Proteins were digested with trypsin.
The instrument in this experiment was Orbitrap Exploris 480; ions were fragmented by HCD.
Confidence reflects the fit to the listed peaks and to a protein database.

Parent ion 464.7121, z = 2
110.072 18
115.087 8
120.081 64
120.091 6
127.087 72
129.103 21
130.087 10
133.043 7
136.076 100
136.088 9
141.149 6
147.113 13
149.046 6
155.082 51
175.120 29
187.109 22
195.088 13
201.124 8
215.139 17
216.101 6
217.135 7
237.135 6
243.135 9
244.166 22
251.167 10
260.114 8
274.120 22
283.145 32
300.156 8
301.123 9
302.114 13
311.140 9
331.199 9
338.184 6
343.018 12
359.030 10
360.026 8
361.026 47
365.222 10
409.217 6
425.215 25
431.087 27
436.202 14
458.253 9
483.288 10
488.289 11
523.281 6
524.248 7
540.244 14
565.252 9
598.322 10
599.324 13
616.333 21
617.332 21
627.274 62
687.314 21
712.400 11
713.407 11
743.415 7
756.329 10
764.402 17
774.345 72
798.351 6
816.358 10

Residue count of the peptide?
Number of residues: 8.

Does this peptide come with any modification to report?
None.

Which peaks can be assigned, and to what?
immonium F = 120.081; a2 = 127.087; immonium Y = 136.076; b2 = 155.082; y1 = 175.120; y2 = 338.184; y3 = 425.215; y7^2 = 436.202; y4 = 540.244; y5 = 627.274; y6-H2O = 756.329; y6 = 774.345

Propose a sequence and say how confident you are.
GPFSDSYR, 0.99

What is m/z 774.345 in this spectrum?
Identity of m/z 774.345: y6 - the last 6 residues (FSDSYR), charge 1+.

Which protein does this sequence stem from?
Carbonic anhydrase 1 (CA1, P00915), residues 83 to 90.

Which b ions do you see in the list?
b2.

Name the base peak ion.
Assignment for m/z 136.076: immonium Y, i.e. the immonium ion of tyrosine.